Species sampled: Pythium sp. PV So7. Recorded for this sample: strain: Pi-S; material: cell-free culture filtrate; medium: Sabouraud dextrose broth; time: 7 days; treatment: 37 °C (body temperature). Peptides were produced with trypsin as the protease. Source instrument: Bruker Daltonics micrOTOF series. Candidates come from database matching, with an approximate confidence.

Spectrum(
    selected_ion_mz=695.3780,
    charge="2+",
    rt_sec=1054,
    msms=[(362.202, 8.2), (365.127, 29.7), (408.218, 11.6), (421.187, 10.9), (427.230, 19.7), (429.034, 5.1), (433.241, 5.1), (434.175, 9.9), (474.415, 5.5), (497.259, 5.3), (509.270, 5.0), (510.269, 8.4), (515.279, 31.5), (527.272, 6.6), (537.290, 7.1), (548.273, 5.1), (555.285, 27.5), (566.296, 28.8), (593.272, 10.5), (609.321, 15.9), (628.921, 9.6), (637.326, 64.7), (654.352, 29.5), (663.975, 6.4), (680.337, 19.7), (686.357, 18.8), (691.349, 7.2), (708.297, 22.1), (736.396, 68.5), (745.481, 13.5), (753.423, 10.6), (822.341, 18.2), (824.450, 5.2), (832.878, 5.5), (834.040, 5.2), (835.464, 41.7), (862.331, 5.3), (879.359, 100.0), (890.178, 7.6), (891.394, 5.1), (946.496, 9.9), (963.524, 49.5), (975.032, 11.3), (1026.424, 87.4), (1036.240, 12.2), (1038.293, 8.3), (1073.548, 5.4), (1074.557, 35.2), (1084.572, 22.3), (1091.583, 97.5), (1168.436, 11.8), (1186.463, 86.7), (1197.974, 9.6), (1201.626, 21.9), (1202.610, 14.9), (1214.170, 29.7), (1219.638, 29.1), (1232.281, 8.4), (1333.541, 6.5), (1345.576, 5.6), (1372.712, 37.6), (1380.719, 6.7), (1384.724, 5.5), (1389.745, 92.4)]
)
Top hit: (+57.02)-LQQQVVAGTNFK (fairly high)
Calculated monoisotopic mass: 1388.7412 Da
Precursor mass error: +0.2 ppm
Explained intensity: 47%
Bond coverage: 9 of 11
Measured neutral mass: 1388.741 Da
Stretches of unproven order: N10-K12
Assignments: y3 at 408.218, b3 at 427.230, y4 at 509.270, y10-H2O^2+ at 537.290, y5-H2O at 548.273, b4 at 555.285, y5 at 566.296, y6 at 637.326, b5 at 654.352, y7 at 736.396, b6 at 753.423, b7 at 824.450, y8 at 835.464, y9-NH3 at 946.496, y9 at 963.524, y10-NH3 at 1074.557, y10 at 1091.583, y11-H2O at 1201.626, y11-NH3 at 1202.610, y11 at 1219.638, precursor at 1389.745